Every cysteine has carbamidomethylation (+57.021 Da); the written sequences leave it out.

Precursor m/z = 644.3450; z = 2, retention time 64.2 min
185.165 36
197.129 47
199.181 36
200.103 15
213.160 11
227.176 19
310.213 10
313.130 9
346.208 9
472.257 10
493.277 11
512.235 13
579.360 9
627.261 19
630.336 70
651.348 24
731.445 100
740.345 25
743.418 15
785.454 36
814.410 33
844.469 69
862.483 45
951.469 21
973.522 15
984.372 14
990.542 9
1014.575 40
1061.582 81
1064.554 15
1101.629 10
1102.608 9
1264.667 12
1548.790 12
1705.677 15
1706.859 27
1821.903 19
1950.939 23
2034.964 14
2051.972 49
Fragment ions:
630.34	y5
743.42	y6 +I
844.47	y7 +T
1014.58	y9 +GI
313.13	b3-H2O
ID: WSGITIPNFPR
ID confidence: probable
Could also be: none
Modified residues: none | Calculated mass: 1286.6772 Da | Precursor error: -1.3 ppm | Intensity explained: 19% | Backbone bonds with an ion: 4 of 10 | Observed mass: 1286.675 Da | Order not fixed by the main ion series: W1-S2, G3-I4, P7-R11
Likely also present: VLPVITEDGTFHSILHYSAFAQK (4+, m/z 644.09): b2 213.16, b3 310.21, y3 346.21, y4 493.28, y6 651.35, y7 814.41, y8 951.47, y9 1064.55, y11 1264.67, y13 1548.79, y15 1706.86, y16 1821.90, y17 1950.94, y18 2051.97

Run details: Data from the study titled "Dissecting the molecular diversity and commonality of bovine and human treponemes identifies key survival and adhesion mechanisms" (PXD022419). Conditions of this sample: organism: Treponema phagedenis; material: cell pellet. Peptides were generated by digestion with trypsin. The data come from Q Exactive.